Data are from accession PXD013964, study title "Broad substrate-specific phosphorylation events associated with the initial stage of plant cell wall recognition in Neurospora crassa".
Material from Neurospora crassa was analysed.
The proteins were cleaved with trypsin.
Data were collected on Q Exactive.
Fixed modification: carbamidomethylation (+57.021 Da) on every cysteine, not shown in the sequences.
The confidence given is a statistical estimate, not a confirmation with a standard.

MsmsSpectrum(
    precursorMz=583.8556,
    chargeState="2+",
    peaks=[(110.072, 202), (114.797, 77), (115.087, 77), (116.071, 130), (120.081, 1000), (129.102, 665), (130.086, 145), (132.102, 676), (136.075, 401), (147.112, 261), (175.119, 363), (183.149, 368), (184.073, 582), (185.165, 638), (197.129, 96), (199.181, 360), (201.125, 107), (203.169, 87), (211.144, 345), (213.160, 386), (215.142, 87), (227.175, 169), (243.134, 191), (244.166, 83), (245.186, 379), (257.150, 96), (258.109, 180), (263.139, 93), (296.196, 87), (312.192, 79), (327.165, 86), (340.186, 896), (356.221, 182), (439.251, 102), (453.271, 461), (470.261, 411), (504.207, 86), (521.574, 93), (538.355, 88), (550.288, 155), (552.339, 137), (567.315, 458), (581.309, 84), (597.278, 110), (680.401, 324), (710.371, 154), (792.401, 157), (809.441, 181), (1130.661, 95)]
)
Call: VIE[+14.0157]NPLELLL
Match confidence: very likely
PTMs: methylation on E3 | Chemical formula: C55H95N11O16 | Monoisotopic mass: 1165.6958 Da | Backbone bonds with an ion: 8 of 9 | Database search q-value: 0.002 | Taxon: Neurospora crassa
Peak identities: 132.102: y1 | 245.186: y2 | 213.160: b2 | 356.221: b3 | 470.261: b4 | 567.315: b5 | 680.401: b6 | 809.441: b7 | 227.175: y2-H2O | 550.288: b5-NH3 | 185.165: a2 | 340.186: int(PLE) | 453.271: int(PLEL)